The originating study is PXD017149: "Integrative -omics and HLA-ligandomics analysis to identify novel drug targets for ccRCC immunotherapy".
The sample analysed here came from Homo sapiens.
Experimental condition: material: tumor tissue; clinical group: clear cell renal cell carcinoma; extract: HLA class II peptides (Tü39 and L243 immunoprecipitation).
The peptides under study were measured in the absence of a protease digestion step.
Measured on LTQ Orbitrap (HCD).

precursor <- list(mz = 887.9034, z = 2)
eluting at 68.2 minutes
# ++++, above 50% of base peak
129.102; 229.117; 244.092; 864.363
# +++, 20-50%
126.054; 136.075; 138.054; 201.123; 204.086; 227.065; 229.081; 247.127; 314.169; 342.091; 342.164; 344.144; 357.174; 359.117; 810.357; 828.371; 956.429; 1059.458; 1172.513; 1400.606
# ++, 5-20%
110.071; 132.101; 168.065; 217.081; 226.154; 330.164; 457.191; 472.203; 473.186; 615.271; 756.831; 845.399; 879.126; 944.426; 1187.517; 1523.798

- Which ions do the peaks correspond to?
  132.101: y1; 229.081: b2; 229.117: y2-H2O; 247.127: y2; 314.169: a3; 330.164: int SEL; 342.164: b3; 344.144: int DID; 357.174: y3-H2O; 359.117: int DQD; 457.191: b4; 472.203: y4-H2O; 473.186: y4-NH3; 810.357: b7-H2O; 828.371: b7; 956.429: b8; 1400.606: b12

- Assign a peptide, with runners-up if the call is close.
  [Acetyl]-ADIDNKEQSELDQDL (high, 99%)